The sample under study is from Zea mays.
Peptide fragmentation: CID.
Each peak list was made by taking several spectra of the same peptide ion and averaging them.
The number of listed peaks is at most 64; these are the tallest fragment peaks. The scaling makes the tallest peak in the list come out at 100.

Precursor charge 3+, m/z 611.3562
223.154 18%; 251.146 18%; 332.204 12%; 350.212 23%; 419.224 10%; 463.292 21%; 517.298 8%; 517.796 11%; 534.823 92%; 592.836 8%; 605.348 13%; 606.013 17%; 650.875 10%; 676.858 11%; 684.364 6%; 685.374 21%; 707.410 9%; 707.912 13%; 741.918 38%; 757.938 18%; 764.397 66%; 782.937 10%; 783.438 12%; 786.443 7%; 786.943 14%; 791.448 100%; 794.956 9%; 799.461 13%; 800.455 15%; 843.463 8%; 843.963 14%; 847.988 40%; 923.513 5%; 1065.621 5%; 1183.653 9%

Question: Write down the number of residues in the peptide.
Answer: Residues: 16.

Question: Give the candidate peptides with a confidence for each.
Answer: HLVLWDLRPLGLTGNK
Reliability: 99%
Alternatives: none

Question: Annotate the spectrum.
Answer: 791.448 is y14^2 | 534.823 is y10^2 | 764.397 is b6 | 847.988 is y15^2 | 741.918 is y13^2 | 350.212 is b3 | 685.374 is y12^2 | 463.292 is b4 | 223.154 is a2 | 251.146 is b2 | 757.938 is b13^2 | 843.963 is b15^2 iso1 | 605.348 is precursor-H2O^3 | 799.461 is y8 | 707.912 is b12^2 iso1 | 783.438 is y14-NH3^2 iso1 | 332.204 is b3-H2O | 676.858 is y12-NH3^2 | 517.796 is b8^2 iso1 | 650.875 is b11^2 | 419.224 is y4 | 782.937 is y14-NH3^2 | 707.410 is b12^2 | 1183.653 is y11 | 517.298 is b8^2 | 843.463 is b15^2 | 786.443 is b14^2